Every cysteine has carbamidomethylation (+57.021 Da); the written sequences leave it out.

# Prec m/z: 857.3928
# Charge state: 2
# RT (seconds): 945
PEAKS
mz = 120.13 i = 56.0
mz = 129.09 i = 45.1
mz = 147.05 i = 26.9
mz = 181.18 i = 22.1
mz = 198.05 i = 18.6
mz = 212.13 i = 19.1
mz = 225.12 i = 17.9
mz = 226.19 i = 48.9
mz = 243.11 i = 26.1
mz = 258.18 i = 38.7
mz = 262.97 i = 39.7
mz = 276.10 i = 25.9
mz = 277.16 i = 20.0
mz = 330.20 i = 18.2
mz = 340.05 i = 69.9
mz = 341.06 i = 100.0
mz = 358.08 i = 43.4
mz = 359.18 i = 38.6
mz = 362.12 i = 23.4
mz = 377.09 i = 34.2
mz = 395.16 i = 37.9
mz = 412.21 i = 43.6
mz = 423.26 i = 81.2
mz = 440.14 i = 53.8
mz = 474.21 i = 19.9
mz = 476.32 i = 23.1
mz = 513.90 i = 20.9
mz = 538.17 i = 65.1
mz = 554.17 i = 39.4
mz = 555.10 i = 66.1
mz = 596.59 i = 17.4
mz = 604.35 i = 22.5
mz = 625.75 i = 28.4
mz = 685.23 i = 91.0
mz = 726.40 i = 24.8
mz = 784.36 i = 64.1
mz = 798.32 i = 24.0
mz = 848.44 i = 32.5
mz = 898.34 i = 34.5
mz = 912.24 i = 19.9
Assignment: QNDVDMLNVFDFEK
Confidence in the match: confident
PTMs: none | Calculated monoisotopic mass: 1712.7716 Da | Precursor error: -0.3 ppm | Intensity explained: 65% | Bonds covered: 9 of 13 | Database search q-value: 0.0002 | Neutral mass: 1712.771 Da
What each peak is: 147.05 y1, 276.10 y2, 423.26 y3, 538.17 y4, 685.23 y5, 784.36 y6, 898.34 y7, 243.11 b2, 358.08 b3, 129.09 y1-18, 225.12 b2-18, 340.05 b3-18, 341.06 b3-17, 440.14 b4-17, 554.17 b5-18, 555.10 b5-17, 798.32 b7-18, 912.24 b8-18, 330.20 a3, 848.44 prec-18^2, 120.13 F immonium

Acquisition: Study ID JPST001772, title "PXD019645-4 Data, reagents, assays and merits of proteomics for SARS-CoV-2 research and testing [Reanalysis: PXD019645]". The protease here was trypsin. Mass spectrometer used: Orbitrap Fusion Lumos. Low-resolution MS/MS; allow 0.5 m/z on fragment masses.